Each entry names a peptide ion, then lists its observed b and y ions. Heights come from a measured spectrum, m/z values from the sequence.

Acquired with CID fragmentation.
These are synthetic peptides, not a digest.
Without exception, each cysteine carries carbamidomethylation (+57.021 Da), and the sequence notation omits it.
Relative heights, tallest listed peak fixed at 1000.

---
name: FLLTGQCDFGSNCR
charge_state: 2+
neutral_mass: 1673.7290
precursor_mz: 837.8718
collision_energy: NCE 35
mass: [261.160,335.150,374.244,428.174,449.193,475.292,508.190,532.313,536.225,572.219,593.246,600.730,651.254,660.372,707.796,740.314,820.402,855.341,935.429,1015.372,1082.498,1139.519,1143.431,1200.452,1226.551,1301.500,1340.594,1414.584,1500.625]
intensity: [120,71,94,9,168,114,11,32,216,18,692,51,419,133,1000,416,585,223,213,520,160,55,162,538,70,409,31,105,42]
label: ["b2","y2","b3","y7++","y3","b4","y8++","b5","y4","y9++","y5","y10++","y11++","b6","y12++","y6","b7","y7","b8","y8","b9","b10","y9","y10","b11","y11","b12","y12","b13"]

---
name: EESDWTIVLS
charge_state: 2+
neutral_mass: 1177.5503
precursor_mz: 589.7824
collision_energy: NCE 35
mass: [219.134,259.092,318.202,346.124,431.286,461.151,532.334,647.231,718.413,748.278,833.440,861.362,920.472,960.431,1049.515,1073.515]
intensity: [48,31,260,23,245,121,1000,39,351,43,89,80,180,145,2,12]
label: ["y2","b2","y3","b3","y4","b4","y5","b5","y6","b6","y7","b7","y8","b8","y9","b9"]

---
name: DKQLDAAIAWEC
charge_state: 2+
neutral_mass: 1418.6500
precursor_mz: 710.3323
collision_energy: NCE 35
mass: [244.129,308.091,372.188,428.232,485.272,494.170,565.208,621.312,671.336,678.292,742.373,749.329,820.366,855.457,926.494,935.393,1048.477,1112.573,1176.535,1241.616,1304.630]
intensity: [16,168,14,4,68,303,776,55,147,336,305,156,109,1000,362,86,27,404,44,176,1]
label: ["b2","y2","b3","b8++","b4","y3","y4","b11++","b6","y5","b7","y6","y7","b8","b9","y8","y9","b10","y10","b11","y11"]

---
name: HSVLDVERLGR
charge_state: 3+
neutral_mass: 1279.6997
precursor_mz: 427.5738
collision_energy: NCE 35
mass: [173.116,175.119,219.129,225.098,232.140,251.166,315.688,324.167,326.177,345.224,365.222,390.698,437.251,468.749,479.277,501.326,525.291,528.812,552.278,572.328,630.368,651.346,729.437,780.389,957.548,1106.595]
intensity: [3,14,1,81,10,68,2,14,10,22,1000,4,12,13,87,12,3,265,246,877,4,8,1,10,1,1]
label: ["y3++","y1","b4++","b2","y2","y4++","y5++","b3","b6++","y3","y6++","b7++","b4","b8++","y8++","y4","b9++","y9++","b5","y10++","y5","b6","y6","b7","y8","b10"]

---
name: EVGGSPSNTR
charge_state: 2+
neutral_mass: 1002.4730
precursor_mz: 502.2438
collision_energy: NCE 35
mass: [175.119,229.118,276.167,286.140,287.651,331.167,343.161,359.678,388.188,390.210,430.193,437.723,477.242,527.246,574.294,614.278,661.326,718.348,728.321,775.369,829.369]
intensity: [33,48,70,30,36,29,28,14,86,39,116,33,64,2,1000,5,92,65,2,206,13]
label: ["y1","b2","y2","b3","y5++","y6++","b4","y7++","y8++","y3","b5","y9++","y4","b6","y5","b7","y6","y7","b8","y8","b9"]

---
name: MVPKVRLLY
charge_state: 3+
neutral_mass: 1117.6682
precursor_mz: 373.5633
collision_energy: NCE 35
mass: [182.081,228.636,231.116,278.170,282.679,295.165,328.169,332.213,356.220,396.261,408.249,412.762,444.787,456.264,469.304,494.321,564.350,663.419,791.514,824.518,888.567]
intensity: [24,1,110,1,2,4,1,4,8,4,1,1,1000,1,13,219,3,6,1,1,1]
label: ["y1","b4++","b2","b5++","y4++","y2","b3","y5++","b6++","y6++","y3","b7++","y7++","b4","b8++","y8++","y4","y5","y6","b7","y7"]

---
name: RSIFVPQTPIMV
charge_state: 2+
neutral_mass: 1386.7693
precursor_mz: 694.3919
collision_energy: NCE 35
mass: [244.140,249.127,357.224,362.211,414.740,459.264,465.264,504.293,513.790,560.311,570.332,603.361,635.852,688.370,700.414,785.423,828.473,884.491,929.520,1026.573,1031.559,1139.657,1144.643,1231.676,1270.698]
intensity: [3,40,10,1,3,153,7,44,14,43,58,1000,281,1,4,882,58,33,248,2,12,103,4,1,5]
label: ["b2","y2","b3","y3","b7++","y4","b8++","b4","b9++","y5","b10++","b5","b11++","y6","b6","y7","b7","y8","b8","b9","y9","b10","y10","y11","b11"]

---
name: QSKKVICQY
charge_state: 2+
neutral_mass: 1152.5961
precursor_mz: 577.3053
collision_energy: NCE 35
mass: [182.081,216.098,286.182,310.140,344.193,422.739,469.760,470.170,472.288,486.768,513.276,571.356,583.254,682.323,684.440,810.418,844.471,938.513,972.530]
intensity: [182,34,4,274,37,123,967,967,180,1000,180,64,75,59,252,212,592,105,341]
label: ["y1","b2","b5++","y2","b3","b7++","y7++","y3","b4","b8++","y8++","b5","y4","y5","b6","y6","b7","y7","b8"]